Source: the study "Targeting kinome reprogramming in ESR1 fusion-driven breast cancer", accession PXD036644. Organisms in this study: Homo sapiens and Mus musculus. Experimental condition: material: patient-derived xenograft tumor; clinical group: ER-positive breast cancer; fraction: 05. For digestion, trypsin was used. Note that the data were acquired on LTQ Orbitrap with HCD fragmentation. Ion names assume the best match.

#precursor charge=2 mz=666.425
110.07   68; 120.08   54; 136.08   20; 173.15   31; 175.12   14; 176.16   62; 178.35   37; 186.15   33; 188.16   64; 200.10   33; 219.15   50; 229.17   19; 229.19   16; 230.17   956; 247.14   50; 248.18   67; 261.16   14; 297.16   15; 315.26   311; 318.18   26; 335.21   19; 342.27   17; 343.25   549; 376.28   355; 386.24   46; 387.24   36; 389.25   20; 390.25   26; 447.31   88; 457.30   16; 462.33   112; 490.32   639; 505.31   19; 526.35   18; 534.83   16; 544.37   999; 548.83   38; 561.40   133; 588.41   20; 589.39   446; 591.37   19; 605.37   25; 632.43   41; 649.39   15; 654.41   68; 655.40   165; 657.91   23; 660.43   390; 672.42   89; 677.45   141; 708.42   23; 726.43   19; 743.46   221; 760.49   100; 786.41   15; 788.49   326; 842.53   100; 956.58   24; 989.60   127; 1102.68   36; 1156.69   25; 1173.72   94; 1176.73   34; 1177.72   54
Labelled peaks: {"376.28": "y1 +K(tmt)", "447.31": "y2 +A", "544.37": "y3 +P", "672.42": "y4 +Q", "743.46": "y5 +A", "842.53": "y6 +V", "989.60": "y7 +F", "343.25": "b1 +(tmt)-L", "490.32": "b2 +F", "589.39": "b3 +V", "660.43": "b4 +A", "788.49": "b5 +Q", "956.58": "b7 +PA", "526.35": "y3-H2O", "654.41": "y4-H2O", "655.40": "y4-NH3", "726.43": "y5-NH3", "315.26": "a1", "462.33": "a2", "561.40": "a3", "632.43": "a4", "760.49": "a5", "657.91": "precursor-NH3++", "200.10": "int AQ", "219.15": "int FV-CO", "247.14": "int FV", "297.16": "int AQP", "318.18": "int FVA", "120.08": "F immonium", "230.17": "cleaved tag"}
Candidates, best first:
* (tmt)-LFVAQPAK(tmt): 0.99
PTMs: a TMT 6/10/11-plex tag on the N-terminus and a TMT 6/10/11-plex tag on K8 | Intensity explained: 85% | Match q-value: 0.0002 | From protein: TBC1 domain family member 9 (TBC1D9, Q6ZT07) | Stretches of unproven order: none